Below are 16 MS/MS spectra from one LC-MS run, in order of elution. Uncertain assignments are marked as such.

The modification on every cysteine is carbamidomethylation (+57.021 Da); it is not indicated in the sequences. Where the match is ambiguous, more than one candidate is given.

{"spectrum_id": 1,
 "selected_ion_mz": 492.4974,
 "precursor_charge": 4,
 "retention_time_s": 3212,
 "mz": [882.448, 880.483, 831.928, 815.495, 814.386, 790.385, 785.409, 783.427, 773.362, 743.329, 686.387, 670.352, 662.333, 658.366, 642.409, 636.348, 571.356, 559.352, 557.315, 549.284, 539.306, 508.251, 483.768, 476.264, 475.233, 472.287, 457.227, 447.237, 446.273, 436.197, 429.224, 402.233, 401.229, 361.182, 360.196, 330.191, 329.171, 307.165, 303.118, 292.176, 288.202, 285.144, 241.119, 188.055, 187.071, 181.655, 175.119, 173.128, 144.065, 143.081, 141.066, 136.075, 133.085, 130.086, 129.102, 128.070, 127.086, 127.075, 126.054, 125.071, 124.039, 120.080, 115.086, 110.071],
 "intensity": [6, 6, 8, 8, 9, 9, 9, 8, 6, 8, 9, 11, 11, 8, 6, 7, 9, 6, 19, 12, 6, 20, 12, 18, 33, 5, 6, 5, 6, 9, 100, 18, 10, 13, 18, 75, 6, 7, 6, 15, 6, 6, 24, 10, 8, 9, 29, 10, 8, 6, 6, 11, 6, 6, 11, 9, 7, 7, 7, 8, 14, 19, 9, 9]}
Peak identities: H immonium 110.071 | b2-64 141.066 | y1 175.119 | y5^2 307.165 | y4 476.264 | y6 670.352 | y7 783.427 | y15^2 831.928 | y8 880.483
Rank 1: GM[+15.9949]VDTSRPEPPIGHAMVR with an M+1 precursor (very likely)
From protein: 3-methyl-2-oxobutanoate dehydrogenase subunit beta (bkdB, P9WIS1) | Protein positions: 203-220

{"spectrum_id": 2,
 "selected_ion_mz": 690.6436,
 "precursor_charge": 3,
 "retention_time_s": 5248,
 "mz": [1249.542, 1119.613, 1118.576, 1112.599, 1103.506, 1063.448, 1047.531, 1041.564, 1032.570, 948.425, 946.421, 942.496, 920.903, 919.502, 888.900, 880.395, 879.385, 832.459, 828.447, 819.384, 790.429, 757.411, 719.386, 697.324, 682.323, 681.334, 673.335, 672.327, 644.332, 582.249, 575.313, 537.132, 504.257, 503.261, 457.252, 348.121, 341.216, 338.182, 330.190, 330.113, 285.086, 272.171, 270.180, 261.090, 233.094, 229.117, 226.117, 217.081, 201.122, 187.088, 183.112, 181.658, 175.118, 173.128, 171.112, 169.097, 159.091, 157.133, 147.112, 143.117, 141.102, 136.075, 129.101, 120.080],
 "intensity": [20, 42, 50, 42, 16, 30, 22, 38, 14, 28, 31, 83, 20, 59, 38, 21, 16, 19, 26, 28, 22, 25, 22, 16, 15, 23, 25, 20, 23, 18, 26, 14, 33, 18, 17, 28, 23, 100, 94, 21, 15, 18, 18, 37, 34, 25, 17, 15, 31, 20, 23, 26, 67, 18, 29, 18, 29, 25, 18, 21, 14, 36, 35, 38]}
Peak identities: F immonium 120.080 | W immonium 159.091 | y1 175.118 | b2-18 226.117 | y5 575.313 | y7 819.384 | y8 948.425 | y9 1063.448 | y10 1249.542
Rank 1: DKASGDFVWDEDESEALR with an M+1 precursor (very likely)
From protein: RNA polymerase sigma factor SigA (sigA, P9WGI1) | Protein positions: 196-213

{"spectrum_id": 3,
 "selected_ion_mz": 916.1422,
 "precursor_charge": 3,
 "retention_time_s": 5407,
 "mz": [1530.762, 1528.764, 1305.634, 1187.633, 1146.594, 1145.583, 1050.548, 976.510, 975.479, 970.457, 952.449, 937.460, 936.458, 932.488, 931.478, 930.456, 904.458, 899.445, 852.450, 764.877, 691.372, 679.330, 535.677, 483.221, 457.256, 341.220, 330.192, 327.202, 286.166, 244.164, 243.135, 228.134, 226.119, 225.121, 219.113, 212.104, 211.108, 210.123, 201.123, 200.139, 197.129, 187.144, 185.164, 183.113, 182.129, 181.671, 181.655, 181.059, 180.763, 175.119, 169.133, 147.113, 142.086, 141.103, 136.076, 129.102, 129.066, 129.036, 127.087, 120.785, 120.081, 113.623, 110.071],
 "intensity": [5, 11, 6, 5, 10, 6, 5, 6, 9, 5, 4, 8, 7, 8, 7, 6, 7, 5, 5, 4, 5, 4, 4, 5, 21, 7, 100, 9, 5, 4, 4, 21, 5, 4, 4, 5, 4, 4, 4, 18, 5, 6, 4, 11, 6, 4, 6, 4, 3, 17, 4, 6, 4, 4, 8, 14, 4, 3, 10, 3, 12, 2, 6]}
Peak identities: H immonium 110.071 | Y immonium 136.076 | y1 175.119 | a2 200.139 | b2-18 210.123 | b2-17 211.108 | b2 228.134 | b3 327.202 | int VQI 341.220 | y6 691.372 | y14^2 764.877 | y8 936.458 | y8+i 937.460 | y17-17^2 952.449 | y14 1528.764
Rank 1: QVVQIVGTQTYPTSGHLNMTTVSQR with an M+1 precursor (likely)

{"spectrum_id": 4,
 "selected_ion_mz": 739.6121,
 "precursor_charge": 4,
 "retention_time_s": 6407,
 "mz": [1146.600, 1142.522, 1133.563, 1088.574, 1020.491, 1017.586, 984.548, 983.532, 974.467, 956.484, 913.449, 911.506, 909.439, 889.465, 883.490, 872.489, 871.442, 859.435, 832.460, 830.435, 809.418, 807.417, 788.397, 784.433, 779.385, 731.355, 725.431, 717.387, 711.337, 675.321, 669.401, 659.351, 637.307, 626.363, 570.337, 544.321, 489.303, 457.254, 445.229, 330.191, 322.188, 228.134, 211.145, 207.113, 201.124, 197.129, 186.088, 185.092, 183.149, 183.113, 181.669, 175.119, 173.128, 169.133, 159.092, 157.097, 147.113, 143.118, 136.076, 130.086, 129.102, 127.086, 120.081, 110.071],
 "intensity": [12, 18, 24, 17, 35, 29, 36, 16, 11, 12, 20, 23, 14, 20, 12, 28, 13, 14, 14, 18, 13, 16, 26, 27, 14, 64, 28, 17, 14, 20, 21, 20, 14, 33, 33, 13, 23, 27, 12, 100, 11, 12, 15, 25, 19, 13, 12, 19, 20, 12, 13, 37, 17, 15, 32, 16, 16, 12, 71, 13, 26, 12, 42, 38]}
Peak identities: H immonium 110.071 | F immonium 120.081 | y1-18 129.102 | y1-17 130.086 | Y immonium 136.076 | y1 147.113 | W immonium 159.092 | a2 183.149 | b2 211.145 | int GGI 228.134 | y5 489.303 | y6 626.363 | y7 725.431 | y13-17^2 731.355 | y8 911.506
Rank 1: IPSFGGIGAAEHHSDSTESYWVHTAGLK with an M+1 precursor (very likely)
From protein: 3-methyl-2-oxobutanoate dehydrogenase subunit beta (bkdB, P9WIS1) | Protein positions: 139-166

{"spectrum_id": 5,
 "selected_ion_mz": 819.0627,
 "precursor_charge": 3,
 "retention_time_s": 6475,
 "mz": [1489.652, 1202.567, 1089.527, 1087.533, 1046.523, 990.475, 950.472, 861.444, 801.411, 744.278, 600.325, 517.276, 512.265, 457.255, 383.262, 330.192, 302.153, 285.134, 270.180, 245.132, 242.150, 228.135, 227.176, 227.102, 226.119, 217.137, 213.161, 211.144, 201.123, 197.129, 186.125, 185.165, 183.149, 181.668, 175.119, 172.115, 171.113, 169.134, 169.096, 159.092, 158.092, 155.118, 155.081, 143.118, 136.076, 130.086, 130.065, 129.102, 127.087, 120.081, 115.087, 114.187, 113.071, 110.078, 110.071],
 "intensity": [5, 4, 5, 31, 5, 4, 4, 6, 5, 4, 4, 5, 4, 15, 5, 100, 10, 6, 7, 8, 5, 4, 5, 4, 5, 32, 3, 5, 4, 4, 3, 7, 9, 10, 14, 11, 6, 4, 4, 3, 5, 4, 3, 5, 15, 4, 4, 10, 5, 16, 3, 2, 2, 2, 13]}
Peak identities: H immonium 110.071 | F immonium 120.081 | y1-17 158.092 | W immonium 159.092 | y1 175.119 | a2 217.137 | int GAP 226.119 | int IGA 242.150 | b2 245.132 | b3 302.153 | y7 861.444 | y8 990.475 | y9 1087.533 | y10 1202.567
Rank 1: MIGAPIFHVNGDDPEACVWVAR with an M+1 precursor (very likely)
From protein: Multifunctional 2-oxoglutarate metabolism enzyme (kgd, P9WIS5) | Protein positions: 705-726

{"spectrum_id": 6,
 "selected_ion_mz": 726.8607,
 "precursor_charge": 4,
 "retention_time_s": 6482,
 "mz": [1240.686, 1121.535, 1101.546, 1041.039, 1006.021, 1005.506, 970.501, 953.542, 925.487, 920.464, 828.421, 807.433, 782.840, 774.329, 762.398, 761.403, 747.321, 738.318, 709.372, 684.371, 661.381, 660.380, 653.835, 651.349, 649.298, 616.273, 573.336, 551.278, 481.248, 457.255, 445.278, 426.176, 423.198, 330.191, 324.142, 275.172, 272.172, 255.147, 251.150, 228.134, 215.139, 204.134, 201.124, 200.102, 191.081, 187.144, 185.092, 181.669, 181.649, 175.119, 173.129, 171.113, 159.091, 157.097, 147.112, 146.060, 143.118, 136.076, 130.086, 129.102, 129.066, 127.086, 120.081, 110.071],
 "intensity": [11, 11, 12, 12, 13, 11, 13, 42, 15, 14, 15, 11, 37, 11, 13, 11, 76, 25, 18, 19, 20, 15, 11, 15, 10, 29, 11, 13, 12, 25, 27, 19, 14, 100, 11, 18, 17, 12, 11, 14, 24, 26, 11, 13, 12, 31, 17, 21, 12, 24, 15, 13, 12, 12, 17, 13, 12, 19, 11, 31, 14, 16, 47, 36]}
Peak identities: H immonium 110.071 | F immonium 120.081 | y1-18 129.102 | y1-17 130.086 | Y immonium 136.076 | y1 147.112 | y6^3 228.134 | b11^2 616.273 | y13-18^2 661.381 | b13-18^2 738.318 | b13^2 747.321 | b6 774.329 | b14^2 782.840 | y9 953.542 | y12 1240.686
Rank 1: HSDYRDVAETGFDAVSSIGLTEHIGVK with an M+1 precursor (very likely)
From protein: Probable fatty acid methyltransferase Rv3720 (Rv3720, O69687) | Protein positions: 253-279

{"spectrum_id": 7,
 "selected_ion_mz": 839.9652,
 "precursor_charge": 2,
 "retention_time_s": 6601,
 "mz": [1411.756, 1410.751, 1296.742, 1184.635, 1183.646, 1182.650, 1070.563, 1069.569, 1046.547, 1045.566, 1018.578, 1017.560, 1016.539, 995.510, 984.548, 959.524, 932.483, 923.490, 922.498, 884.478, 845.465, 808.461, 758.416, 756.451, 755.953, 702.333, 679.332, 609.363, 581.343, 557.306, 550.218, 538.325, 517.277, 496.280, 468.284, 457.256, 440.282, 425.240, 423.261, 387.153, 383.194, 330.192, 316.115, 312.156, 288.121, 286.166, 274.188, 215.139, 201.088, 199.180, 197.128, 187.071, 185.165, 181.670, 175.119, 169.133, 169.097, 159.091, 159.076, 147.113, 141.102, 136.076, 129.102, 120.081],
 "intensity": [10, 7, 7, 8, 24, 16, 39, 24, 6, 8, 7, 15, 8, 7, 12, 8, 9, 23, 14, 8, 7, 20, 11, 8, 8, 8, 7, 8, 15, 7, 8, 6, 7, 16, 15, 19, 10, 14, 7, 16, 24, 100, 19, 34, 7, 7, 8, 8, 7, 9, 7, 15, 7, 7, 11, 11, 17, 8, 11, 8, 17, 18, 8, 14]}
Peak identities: F immonium 120.081 | y1-18 129.102 | Y immonium 136.076 | a2 141.102 | y1 147.113 | b2 169.097 | int PVD 312.156 | b4 383.194 | y3 423.261 | int PVDL 425.240 | a5 468.284 | b5 496.280 | int PVDLL 538.325 | b6 609.363 | y8 808.461 | y9 922.498 | y10 1069.569 | y11 1182.650 | y11+i 1183.646 | y13 1410.751 | y13+i 1411.756
Rank 1: APVDLLFNGGIGTYIK with an M+1 precursor (near certain)
From protein: NAD-specific glutamate dehydrogenase (gdh, O53203) | Protein positions: 1099-1114

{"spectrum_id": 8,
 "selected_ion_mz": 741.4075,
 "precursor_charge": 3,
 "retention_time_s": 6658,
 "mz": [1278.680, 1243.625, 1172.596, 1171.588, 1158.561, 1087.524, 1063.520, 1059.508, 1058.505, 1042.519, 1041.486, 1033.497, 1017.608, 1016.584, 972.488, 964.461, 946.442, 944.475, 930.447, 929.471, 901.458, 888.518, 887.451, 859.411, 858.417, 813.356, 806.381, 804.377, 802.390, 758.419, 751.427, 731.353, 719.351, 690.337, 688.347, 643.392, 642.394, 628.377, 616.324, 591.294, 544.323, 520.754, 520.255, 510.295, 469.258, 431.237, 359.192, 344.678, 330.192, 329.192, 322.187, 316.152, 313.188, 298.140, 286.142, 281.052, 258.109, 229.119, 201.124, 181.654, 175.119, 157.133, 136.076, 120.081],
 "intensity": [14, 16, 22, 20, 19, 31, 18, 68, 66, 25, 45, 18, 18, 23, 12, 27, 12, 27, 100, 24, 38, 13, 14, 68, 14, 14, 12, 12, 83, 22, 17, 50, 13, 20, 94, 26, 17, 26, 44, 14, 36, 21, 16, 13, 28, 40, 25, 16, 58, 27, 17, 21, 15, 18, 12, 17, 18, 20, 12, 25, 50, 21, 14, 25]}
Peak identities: a2 157.133 | y1 175.119 | int LDG 286.142 | b3 313.188 | y4 431.237 | int PLALD 510.295 | y5 544.323 | y6 643.392 | b7-18 751.427 | y7 758.419 | y8 887.451 | y9 944.475 | y10-18 1041.486 | y10 1059.508 | y11 1172.596 | y12 1243.625
Rank 1: AIQELTLPLALDGEDVIGQAR (near certain)
From protein: RNA helicase (rhlE, O05855) | Protein positions: 35-55

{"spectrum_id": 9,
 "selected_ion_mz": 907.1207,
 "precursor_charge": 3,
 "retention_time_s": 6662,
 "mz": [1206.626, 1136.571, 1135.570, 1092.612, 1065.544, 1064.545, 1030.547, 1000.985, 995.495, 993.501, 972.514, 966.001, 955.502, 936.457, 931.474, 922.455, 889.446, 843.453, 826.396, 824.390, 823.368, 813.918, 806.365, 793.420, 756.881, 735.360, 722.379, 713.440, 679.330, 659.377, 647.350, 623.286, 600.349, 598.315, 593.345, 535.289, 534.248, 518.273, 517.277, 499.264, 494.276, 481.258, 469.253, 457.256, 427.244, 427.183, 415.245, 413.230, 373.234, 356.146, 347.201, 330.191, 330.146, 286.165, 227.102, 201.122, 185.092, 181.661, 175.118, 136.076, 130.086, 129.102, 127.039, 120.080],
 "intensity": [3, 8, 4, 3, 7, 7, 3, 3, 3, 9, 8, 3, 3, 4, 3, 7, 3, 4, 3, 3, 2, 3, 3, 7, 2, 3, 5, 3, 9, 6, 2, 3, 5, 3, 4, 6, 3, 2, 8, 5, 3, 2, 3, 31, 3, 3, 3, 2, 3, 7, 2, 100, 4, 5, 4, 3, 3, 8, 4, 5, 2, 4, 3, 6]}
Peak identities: F immonium 120.080 | y1 175.118 | y3 347.201 | int PEE 356.146 | int PEEA 427.183 | y4 494.276 | b10^2 535.289 | y5 593.345 | b6-18 598.315 | y6 722.379 | y7 793.420 | b18-18^2 889.446 | y8 922.455 | b9-17 955.502 | b9 972.514 | y9 993.501 | y10 1064.545 | y10+i 1065.544 | y11 1135.570 | y11+i 1136.571 | y12 1206.626
Rank 1: KTVGETWGLPSPEEAAAAEAEVFATR with an M+2 precursor (near certain)
From protein: ESX-1 secretion-associated protein EspD (espD, P9WJD5) | Protein positions: 144-169

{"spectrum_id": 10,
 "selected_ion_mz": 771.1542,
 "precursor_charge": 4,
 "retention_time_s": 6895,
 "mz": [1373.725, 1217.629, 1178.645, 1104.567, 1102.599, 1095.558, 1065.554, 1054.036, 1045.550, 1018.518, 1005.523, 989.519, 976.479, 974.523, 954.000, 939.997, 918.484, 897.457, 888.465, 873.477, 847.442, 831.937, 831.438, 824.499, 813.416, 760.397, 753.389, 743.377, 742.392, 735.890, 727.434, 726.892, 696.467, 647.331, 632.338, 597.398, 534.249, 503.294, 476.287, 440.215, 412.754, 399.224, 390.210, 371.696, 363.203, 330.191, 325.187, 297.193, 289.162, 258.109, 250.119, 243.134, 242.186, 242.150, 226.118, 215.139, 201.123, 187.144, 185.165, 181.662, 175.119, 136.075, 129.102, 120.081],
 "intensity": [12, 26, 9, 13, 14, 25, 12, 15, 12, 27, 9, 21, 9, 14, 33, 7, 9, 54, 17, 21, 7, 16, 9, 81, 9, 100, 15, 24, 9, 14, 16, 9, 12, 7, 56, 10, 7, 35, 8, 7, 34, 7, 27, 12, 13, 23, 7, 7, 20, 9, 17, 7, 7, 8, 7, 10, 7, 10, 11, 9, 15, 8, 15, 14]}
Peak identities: Y immonium 136.075 | y1 175.119 | int TI-28 187.144 | int TI 215.139 | int IQ 242.150 | b2 242.186 | int EL 243.134 | int QE 258.109 | y3 289.162 | y7-18^2 371.696 | y4 390.210 | y5 503.294 | b5 597.398 | y6 632.338 | b6 696.467 | b13^2 726.892 | y7-18 742.392 | y7-17 743.377 | y7 760.397 | b15-17^2 831.438 | b15-17^2+i 831.937 | y8 873.477 | b16^2 897.457 | b17^2 954.000 | y9 974.523 | b18^2 1018.518 | y10 1045.550 | b19^2 1054.036 | b20-18^2 1095.558 | b20^2 1104.567
Rank 1: IKELLVVDGANHYPEDIEATIQEITGGR with an M+1 precursor (near certain)
From protein: 4-hydroxyphenylalkanoate adenylyltransferase (fadD29, P95141) | Protein positions: 499-526

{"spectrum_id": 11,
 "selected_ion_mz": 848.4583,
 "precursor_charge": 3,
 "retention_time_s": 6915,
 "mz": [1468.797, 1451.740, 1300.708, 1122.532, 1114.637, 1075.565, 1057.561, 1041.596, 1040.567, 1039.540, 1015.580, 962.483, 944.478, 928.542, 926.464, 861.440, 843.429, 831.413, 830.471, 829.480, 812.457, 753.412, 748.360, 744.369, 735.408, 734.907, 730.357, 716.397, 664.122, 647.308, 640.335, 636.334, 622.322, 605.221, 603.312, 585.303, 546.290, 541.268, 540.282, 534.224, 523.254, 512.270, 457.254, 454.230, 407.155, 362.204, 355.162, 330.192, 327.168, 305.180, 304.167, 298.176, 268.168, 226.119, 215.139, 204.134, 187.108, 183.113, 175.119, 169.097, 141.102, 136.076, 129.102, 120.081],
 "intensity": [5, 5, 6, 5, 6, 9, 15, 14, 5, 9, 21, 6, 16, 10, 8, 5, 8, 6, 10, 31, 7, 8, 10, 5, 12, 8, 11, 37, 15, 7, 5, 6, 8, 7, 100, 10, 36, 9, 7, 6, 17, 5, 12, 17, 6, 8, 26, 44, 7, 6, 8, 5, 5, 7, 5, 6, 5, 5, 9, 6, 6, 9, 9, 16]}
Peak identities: y1-18 129.102 | int PA-28 141.102 | int PA 169.097 | y2-17 187.108 | y2 204.134 | int TL 215.139 | int PAG 226.119 | int LGP 268.168 | b2 304.167 | y3 305.180 | int PAGE 355.162 | y4 362.204 | int PAGEV 454.230 | int W[+3.9949]EDV 534.224 | y6 546.290 | y7-18 585.303 | y7 603.312 | b5 647.308 | y8 716.397 | y16^2 734.907 | y16^2+i 735.408 | b6 748.360 | y9-17 812.457 | y9 829.480 | b7-18 843.429 | b7 861.440 | y10 928.542 | b8-18 944.478 | b8 962.483 | y11 1015.580 | b9-18 1057.561 | b9 1075.565 | y12 1114.637 | y14 1300.708 | y16 1468.797
Rank 1: IW[+3.9949]EDVTLTIPAGEVSVLLGPSGTGK (very likely)
From protein: Probable ribonucleotide transport ATP-binding protein mkl (mkl, P9WQL5) | Protein positions: 42-66

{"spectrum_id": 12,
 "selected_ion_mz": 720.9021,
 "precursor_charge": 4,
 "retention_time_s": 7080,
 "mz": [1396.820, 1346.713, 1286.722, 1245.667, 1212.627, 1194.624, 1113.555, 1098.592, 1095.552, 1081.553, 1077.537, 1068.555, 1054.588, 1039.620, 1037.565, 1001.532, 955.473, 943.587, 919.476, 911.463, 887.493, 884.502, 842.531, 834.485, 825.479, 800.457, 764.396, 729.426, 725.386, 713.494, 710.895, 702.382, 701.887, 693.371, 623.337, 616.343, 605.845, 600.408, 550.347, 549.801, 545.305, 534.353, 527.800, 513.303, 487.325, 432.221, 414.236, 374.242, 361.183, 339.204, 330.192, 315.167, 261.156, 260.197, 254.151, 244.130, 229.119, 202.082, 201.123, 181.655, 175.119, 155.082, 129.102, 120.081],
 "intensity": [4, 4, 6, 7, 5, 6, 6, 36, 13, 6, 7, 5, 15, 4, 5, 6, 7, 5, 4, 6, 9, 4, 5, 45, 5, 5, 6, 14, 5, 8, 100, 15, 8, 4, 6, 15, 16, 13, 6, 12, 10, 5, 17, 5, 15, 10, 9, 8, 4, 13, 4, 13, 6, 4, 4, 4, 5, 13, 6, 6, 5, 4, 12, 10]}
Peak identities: F immonium 120.081 | y1-18 129.102 | a2 201.123 | b2 229.119 | int VPG 254.151 | y2 260.197 | y3 374.242 | int GVKE 414.236 | y4 487.325 | y5 600.408 | y6 713.494 | b7 764.396 | y15-18^2 825.479 | y15^2 834.485 | y7 842.531 | y24^3 884.502 | b8 911.463 | b17^2 919.476 | y8 943.587 | b10-18 1095.552 | b10 1113.555 | b11-18 1194.624 | b11 1212.627 | y11 1286.722 | y12-18 1396.820
Rank 1: IDGVLHEFTTVPGVKEDVTEIILNLK with an M+1 precursor (near certain)
From protein: DNA-directed RNA polymerase subunit alpha (rpoA, P9WGZ1) | Protein positions: 56-81

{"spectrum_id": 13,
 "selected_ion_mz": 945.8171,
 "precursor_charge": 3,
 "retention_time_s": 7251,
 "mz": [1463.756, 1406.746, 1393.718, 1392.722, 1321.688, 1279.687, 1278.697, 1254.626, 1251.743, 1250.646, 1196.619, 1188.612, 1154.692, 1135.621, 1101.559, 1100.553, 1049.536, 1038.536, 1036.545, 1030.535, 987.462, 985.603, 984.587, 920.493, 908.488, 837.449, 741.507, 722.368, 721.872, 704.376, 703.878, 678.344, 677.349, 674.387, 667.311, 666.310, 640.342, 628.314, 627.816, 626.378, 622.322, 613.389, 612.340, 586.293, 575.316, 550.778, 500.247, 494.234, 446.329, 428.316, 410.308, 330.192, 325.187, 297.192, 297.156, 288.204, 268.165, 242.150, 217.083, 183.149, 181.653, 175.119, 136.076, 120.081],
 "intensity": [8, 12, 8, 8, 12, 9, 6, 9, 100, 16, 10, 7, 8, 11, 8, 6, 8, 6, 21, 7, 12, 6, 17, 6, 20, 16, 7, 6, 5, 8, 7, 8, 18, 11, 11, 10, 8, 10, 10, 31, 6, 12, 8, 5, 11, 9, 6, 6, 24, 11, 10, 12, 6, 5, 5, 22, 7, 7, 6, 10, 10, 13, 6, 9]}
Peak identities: Y immonium 136.076 | y1 175.119 | int VAA 242.150 | y2 288.204 | y5 575.316 | y6 674.387 | y7 837.449 | y8 908.488 | b11 987.462 | y9 1036.545 | b12 1100.553 | b12+i 1101.559 | y10 1135.621 | y11 1250.646 | b14-18 1254.626 | y12 1321.688 | y13 1392.722 | y13+i 1393.718 | y14 1463.756
Rank 1: VAVCGGAGDSLLATVAAADVQAYVTADLR with an M+1 precursor (near certain)
From protein: GTP cyclohydrolase 1 type 2 homolog (Rv2230c, P9WFM1) | Protein positions: 285-313

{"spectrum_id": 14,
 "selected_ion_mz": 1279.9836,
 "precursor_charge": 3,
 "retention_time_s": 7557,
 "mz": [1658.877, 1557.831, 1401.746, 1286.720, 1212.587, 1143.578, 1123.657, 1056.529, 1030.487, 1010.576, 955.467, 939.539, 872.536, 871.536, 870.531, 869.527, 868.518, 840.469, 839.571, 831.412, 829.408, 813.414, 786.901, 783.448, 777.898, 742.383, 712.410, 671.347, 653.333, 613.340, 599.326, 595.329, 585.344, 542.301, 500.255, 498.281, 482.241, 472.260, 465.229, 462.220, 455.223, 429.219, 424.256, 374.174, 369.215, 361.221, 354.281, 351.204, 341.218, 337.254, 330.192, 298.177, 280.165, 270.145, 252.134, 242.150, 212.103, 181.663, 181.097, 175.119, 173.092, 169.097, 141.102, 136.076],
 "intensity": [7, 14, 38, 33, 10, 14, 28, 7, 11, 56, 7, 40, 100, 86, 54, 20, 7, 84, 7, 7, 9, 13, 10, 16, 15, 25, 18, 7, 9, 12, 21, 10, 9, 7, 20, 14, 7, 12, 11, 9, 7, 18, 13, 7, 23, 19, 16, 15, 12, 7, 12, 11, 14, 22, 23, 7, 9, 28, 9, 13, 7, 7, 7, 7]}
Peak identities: Y immonium 136.076 | a2 141.102 | b2 169.097 | int TA 173.092 | y1 175.119 | a3 242.150 | b3-18 252.134 | b3 270.145 | int PTV-18 280.165 | int PTV 298.177 | a4 341.218 | b4-18 351.204 | y3 361.221 | b4 369.215 | int MLE 374.174 | int PTVM 429.219 | a5 472.260 | b5-18 482.241 | y4 498.281 | b5 500.255 | int PTVML 542.301 | a6 585.344 | b6-18 595.329 | y5 599.326 | b6 613.340 | int PTVMLE 671.347 | y6 712.410 | b7 742.383 | y7 783.448 | b8 829.408 | y8 840.469 | y9 939.539 | b10-18 955.467 | y10 1010.576 | b11 1030.487 | y11 1123.657 | b12 1143.578 | b13-18 1212.587 | y12 1286.720 | y13 1401.746 | y15 1557.831 | y16 1658.877
Rank 1: APTVMLESSGGLSLQTAATYAETGVDYLAVGALTHSVR with an M+1 precursor (near certain)
From protein: Nicotinate-nucleotide pyrophosphorylase [carboxylating] (nadC, P9WJJ7) | Protein positions: 240-277

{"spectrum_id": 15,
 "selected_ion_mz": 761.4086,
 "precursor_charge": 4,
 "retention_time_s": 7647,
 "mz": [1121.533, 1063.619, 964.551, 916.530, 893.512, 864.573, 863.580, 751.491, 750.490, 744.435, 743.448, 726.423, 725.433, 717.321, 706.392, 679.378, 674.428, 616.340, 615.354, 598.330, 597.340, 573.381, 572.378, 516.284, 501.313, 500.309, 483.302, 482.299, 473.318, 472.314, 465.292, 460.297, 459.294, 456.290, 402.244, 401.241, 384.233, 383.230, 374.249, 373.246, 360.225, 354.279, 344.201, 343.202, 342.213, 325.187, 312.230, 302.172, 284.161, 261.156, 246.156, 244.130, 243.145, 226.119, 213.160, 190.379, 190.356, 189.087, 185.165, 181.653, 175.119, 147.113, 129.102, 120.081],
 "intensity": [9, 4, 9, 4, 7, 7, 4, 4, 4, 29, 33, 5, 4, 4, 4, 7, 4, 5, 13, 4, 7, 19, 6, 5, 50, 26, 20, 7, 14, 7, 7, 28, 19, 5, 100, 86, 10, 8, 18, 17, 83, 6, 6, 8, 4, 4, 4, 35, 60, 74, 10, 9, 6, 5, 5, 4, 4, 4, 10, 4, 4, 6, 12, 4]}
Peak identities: y1 175.119 | y5 679.378 | b7 706.392 | y7 893.512 | b9 916.530 | y8 964.551 | y9 1063.619
Rank 1: LGLHVGEPITSSTLTEEDVVATIEYLVR with an M+1 precursor (very likely)
From protein: DNA-directed RNA polymerase subunit beta (rpoB, P9WGY9) | Protein positions: 320-347

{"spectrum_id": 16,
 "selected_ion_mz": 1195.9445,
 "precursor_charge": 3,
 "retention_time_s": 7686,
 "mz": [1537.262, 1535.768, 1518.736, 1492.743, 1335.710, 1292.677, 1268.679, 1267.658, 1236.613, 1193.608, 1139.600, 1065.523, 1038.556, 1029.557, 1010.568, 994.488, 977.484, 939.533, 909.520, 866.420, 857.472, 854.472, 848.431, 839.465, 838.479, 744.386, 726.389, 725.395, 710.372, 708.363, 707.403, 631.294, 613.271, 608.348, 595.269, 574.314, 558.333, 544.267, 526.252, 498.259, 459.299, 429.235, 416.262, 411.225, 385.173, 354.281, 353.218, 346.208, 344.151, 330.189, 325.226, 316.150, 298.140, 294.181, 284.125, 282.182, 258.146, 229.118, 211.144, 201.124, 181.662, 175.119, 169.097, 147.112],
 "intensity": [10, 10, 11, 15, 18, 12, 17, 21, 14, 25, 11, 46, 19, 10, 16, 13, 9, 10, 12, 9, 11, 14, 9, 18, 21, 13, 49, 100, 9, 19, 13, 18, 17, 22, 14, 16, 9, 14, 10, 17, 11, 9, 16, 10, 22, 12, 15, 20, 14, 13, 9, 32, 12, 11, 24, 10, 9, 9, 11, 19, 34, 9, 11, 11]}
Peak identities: y1 147.112 | b2 211.144 | y2 294.181 | y6 608.348 | y7 707.403 | y8 854.472 | b10-18 939.533 | y10 1010.568 | y11 1139.600 | y12-17 1193.608 | y13 1267.658
Rank 1: LPVTLFTAGGIATPADAAMMM[+15.9949]QLGAEGVFVGSGIFK with an M+1 precursor (long shot); else LPVTLFTAGGIATPADAAMM[+15.9949]MQLGAEGVFVGSGIFK with an M+1 precursor (long shot); else LPVTLFTAGGIATPADAAM[+15.9949]MMQLGAEGVFVGSGIFK with an M+1 precursor (long shot)
From protein: Pyridoxal 5'-phosphate synthase subunit PdxS (pdxS, P9WII9) | Protein positions: 210-245

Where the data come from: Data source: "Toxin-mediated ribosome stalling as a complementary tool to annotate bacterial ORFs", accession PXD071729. The sample derives from Mycobacterium tuberculosis H37Rv. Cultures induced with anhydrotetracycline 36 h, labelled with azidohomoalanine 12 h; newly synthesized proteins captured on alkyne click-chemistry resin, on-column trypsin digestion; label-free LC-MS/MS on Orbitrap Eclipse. Protein cleavage by trypsin. Instrument of acquisition: Orbitrap Eclipse.